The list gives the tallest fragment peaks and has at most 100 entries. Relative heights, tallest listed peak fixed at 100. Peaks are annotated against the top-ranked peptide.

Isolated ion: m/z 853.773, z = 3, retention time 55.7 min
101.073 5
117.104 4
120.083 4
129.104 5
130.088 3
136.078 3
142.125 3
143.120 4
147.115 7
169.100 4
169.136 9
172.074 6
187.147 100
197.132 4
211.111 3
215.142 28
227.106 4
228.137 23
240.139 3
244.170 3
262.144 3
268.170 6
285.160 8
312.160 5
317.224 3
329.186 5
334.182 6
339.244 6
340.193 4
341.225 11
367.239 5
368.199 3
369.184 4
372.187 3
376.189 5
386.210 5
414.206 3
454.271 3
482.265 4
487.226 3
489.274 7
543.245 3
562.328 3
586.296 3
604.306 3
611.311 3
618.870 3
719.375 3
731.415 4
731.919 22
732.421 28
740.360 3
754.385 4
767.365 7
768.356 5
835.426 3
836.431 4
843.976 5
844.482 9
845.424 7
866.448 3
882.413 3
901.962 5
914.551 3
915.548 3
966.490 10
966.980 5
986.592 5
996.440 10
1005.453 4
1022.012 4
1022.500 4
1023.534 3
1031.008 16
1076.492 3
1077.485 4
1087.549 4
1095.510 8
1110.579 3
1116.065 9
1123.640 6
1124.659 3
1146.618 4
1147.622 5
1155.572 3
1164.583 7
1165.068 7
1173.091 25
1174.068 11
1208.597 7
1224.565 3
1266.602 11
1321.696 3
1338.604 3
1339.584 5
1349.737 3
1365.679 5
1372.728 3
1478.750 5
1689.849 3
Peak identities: 129.104 [y1-H2O]; 130.088 [y1-NH3]; 136.078 [imm Y]; 147.115 [y1]; 187.147 [a2]; 197.132 [b2-H2O]; 215.142 [b2]; 262.144 [y2]; 285.160 [int ING]; 312.160 [b3-NH3]; 329.186 [b3]; 368.199 [b4-H2O]; 369.184 [b4-NH3]; 376.189 [y3]; 386.210 [b4]; 414.206 [int NGLE]; 482.265 [b5-NH3]; 489.274 [y4]; 586.296 [y5-H2O]; 604.306 [y5]; 611.311 [b6-NH3]; 740.360 [b7-NH3]; 767.365 [y6]; 845.424 [y15++]; 901.962 [y16++]; 966.490 [y17++]; 996.440 [y8]; 1022.012 [y18-H2O++]; 1022.500 [y18-NH3++]; 1031.008 [y18++]; 1087.549 [y19++]; 1095.510 [y9]; 1116.065 [y20++]; 1164.583 [y21-NH3++]; 1173.091 [y21++]; 1208.597 [y10]; 1321.696 [y11]; 1689.849 [y15]
Peptide: TINGLEEISSGHLLVNDYDLNDK
Conf.: 99%
Modified residues: none
Chemical formula: C110H175N29O41
Explained intensity: 50%
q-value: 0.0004
Protein match: Amino acid ABC transporter ATP-binding protein (glnQ, A0A1D2KR30)
Protein positions: 46-68
Protein's organism: Brochothrix thermosphacta
Neutral mass: 2558.297 Da
Order taken from the database: T1-I2, S9-H12, N16-D17

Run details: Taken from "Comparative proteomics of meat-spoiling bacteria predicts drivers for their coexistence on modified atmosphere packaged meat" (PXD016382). The sample: material: bacterial cells; medium: meat simulation medium; time: exponential growth phase. Digestion of the proteins employed trypsin. The instrument in this experiment was Q Exactive HF-X; ions were fragmented by HCD.